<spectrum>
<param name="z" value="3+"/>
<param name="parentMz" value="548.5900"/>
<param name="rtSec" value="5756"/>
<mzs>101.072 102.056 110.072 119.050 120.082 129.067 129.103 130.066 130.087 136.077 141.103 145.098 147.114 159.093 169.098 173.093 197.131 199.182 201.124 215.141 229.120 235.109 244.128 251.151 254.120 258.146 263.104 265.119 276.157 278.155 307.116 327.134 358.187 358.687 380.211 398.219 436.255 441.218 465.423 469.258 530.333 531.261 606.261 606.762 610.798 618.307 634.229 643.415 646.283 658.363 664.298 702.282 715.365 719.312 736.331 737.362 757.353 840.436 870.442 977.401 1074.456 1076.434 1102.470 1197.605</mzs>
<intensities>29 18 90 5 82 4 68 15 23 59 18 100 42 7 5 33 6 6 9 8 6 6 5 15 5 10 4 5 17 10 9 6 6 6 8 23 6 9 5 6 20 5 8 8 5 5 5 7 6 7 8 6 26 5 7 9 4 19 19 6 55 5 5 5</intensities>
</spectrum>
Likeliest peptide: TAFLHPEEYDYMK
How sure: 99%
Lower-ranked matches: n/a
Theoretical neutral mass: 1642.7337 Da | Precursor error: +8.8 ppm | Backbone bonds with an ion: 8 of 12 | Protein: Calumenin (CALU, O43852) | Neutral mass: 1642.748 Da
Fragment annotation:
* 145.098 = a2+
* 110.072 = immonium H
* 120.082 = immonium F
* 129.103 = y1-H2O+
* 136.077 = immonium Y
* 1074.456 = y8+
* 147.114 = y1+
* 173.093 = b2+
* 398.219 = internal FLH
* 130.087 = y1-NH3+
* 102.056 = immonium E
* 251.151 = internal LH
* 278.155 = y2+
* 441.218 = y3+
* 606.762 = y9++ isotope
* 606.261 = y9++
* 736.331 = y11++
* 977.401 = y7+
* 702.282 = y5-NH3+
* 469.258 = internal AFLH
* 719.312 = y5+

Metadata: The origin of the sample is Homo sapiens. Conditions of this sample: strain: HMEC; material: cell line. Dissociation method: HCD.